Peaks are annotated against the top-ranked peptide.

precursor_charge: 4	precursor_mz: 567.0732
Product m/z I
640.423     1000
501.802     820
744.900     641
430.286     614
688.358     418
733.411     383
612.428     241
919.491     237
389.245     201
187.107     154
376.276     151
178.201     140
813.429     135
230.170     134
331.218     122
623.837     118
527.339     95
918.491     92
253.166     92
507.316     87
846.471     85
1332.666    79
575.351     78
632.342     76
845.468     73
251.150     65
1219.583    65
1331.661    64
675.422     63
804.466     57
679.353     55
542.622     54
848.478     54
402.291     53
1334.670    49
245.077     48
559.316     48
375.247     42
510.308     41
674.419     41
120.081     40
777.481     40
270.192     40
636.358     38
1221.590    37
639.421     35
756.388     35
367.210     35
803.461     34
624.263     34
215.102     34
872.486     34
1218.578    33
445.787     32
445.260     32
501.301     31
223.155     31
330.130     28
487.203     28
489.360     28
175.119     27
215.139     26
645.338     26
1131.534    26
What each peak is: 376.28: y1+ +K(tmt); 507.32: y2+ +M; 636.36: y3+ +E; 733.41: y4+ +P; 367.21: y4++; 445.26: y5++ +R; 501.80: y6++ +I; 559.32: y7++ +D; 623.84: y8++ +E; 688.36: y9++ +E; 744.90: y10++ +L; 813.43: y11++ +H; 542.62: y11+++; 918.49: y13++ +PL; 331.22: b1+ +(tmt)-T; 430.29: b2+ +V; 527.34: b3+ +P; 640.42: b4+ +L; 777.48: b5+ +H; 389.25: b5++; 445.79: b6++ +L; 510.31: b7++ +E; 632.34: b9++ +ED; 872.49: y5-NH3+; 679.35: y9-H2O++; 501.30: b7-H2O++; 402.29: a2+; 612.43: a4+; 223.16: int. LH-CO; 245.08: int. ED; 251.15: int. LH; 270.19: int. IR; 487.20: int. LEED; 230.17: whole tag
Possible identities:
1. (tmt)-TVPLHLEEDIRPEMK(tmt) | high
Molecular formula: C95[13C]8H171N23[15N]2O29S
Calculated mass: 2264.2604 Da
Precursor error: +1.4 ppm
Intensity explained: 77%
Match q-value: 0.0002
Protein match: Acyl-CoA desaturase 1 (Scd1, P13516)
Residues: 33-47
Neutral mass: 2264.264 Da
Order not shown by the fragments: none

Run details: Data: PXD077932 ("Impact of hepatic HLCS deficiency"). Sample origin: Mus musculus. Liver lysed in 8 M urea/TEAB, digested with LysC and trypsin, TMT 10-plex labelled, basic pH reverse-phase fractionation into 24 fractions, each run 2 h on Easy nLC 1200 with Orbitrap Fusion Lumos, HCD MS2. Proteolytic enzyme: trypsin. The mass spectrometer used was Orbitrap Fusion Lumos, with HCD as the fragmentation method.